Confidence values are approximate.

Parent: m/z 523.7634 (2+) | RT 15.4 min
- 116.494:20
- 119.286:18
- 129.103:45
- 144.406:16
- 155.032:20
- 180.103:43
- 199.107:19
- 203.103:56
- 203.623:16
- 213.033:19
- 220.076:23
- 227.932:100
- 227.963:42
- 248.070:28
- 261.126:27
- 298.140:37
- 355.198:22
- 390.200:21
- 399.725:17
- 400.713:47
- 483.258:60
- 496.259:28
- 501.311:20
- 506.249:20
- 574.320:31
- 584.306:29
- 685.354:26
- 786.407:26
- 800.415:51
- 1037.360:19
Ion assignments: 203.103 (y2), 261.126 (b2), 685.354 (y6), 786.407 (y7)
Plausible peptides:
- LM(+15.99)TPEKQPS | 0.90
Mods: oxidation on M2
Molecular formula: C44H75N11O16S
Calculated monoisotopic mass: 1045.5114 Da
Error: +0.8 ppm
Intensity explained: 14%
Bonds covered: 3 of 8
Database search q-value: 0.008
Measured neutral mass: 1045.512 Da

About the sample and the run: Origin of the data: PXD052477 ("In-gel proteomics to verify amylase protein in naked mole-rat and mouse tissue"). Species listed for the study: Mus musculus and Heterocephalus glaber. Experimental condition: extract: in-gel tryptic digest. Enzymatic digestion was performed using trypsin. Spectra were acquired by HCD fragmentation; the instrument was Orbitrap Exploris 480.